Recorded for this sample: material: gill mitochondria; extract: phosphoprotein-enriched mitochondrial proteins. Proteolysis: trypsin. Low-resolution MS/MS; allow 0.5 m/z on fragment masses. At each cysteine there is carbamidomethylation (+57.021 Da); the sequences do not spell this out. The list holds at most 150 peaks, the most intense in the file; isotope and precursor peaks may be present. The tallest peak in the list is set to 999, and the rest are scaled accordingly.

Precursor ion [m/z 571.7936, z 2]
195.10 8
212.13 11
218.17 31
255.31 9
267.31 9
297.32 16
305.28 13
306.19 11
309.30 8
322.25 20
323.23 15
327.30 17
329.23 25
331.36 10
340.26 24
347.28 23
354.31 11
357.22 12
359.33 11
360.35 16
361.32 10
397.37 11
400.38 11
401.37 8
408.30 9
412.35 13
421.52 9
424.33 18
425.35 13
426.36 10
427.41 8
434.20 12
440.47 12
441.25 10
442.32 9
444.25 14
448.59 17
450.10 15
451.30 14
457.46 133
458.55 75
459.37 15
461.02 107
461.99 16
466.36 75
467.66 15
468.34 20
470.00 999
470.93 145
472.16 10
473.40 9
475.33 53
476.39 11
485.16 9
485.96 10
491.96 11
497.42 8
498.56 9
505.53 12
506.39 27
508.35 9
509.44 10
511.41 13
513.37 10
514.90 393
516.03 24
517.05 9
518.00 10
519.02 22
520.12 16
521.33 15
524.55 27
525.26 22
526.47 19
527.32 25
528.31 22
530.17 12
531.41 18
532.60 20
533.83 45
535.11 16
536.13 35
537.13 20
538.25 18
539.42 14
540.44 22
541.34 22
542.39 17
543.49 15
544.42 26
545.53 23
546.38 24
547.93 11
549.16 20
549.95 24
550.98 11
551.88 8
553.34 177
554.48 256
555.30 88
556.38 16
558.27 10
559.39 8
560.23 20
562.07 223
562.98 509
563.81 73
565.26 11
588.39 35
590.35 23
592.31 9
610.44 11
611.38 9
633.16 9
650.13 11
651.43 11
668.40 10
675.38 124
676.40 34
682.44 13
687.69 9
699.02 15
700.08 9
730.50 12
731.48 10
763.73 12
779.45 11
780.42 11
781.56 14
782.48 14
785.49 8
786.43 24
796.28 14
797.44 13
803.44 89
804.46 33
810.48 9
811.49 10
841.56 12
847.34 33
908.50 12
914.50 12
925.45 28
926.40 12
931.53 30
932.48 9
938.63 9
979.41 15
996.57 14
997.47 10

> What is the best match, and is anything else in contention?
  NPQQSLQEAK - 0.99

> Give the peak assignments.
y2 218.17, b3 340.26, y3 347.28, y8-H2O^2+ 457.46, y8^2+ 466.36, b4 468.34, y4 475.33, y4 isotope 476.39, y9^2+ 514.90, a5 527.32, b5 555.30, b5 isotope 556.38, parent-H2O^2+ 562.98, y5 588.39, y6 675.38, y6 isotope 676.40, y7-NH3 786.43, y7 803.44, y7 isotope 804.46, b8 925.45, b8 isotope 926.40, y8 931.53, y8 isotope 932.48

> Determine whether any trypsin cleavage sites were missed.
Zero missed sites.

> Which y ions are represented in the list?
y2, y3, y4, y5, y6, y7, y8 and y9.